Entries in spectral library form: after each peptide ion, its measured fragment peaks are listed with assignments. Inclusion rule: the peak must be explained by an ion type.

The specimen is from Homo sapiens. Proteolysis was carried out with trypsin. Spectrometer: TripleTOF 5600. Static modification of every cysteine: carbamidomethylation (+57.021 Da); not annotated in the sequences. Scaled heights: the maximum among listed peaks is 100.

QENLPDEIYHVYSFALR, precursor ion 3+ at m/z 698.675
86.097 17 imm L/I
120.081 8 imm F
136.075 10 imm Y
213.087 21 internal-PD
240.096 8 b2-H2O
241.081 23 b2-NH3
342.131 53 internal-PDE
354.139 10 b3-H2O
355.123 71 b3-NH3
440.212 16 internal-NLPD
455.213 25 internal-LPDE
467.234 10 b4-H2O
496.777 13 y8^2
593.341 19 y5
611.276 10 b10-H2O^2
690.371 8 y11-H2O^2
692.673 22 precursor-H2O^3
755.332 20 internal-PDEIYH
756.417 40 y6
756.867 11 y12^2
796.394 12 y13-H2O^2
805.404 100 y13^2
855.482 62 y7
974.535 13 y8-H2O
992.538 34 y8
1084.502 27 b9-H2O
1155.589 28 y9
1268.660 9 y10
1397.706 8 y11
Assignment confidence: near certain, 99%

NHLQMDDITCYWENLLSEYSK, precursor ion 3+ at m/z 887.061
86.094 27 imm L/I
234.141 27 y2
397.212 45 y3
476.220 27 b4-NH3
493.250 27 b4
613.282 55 y5
726.360 100 y6
854.359 27 b7
967.434 82 b8
1082.531 46 y9
1228.503 30 b10
1391.588 21 b11
Assignment confidence: near certain, 99%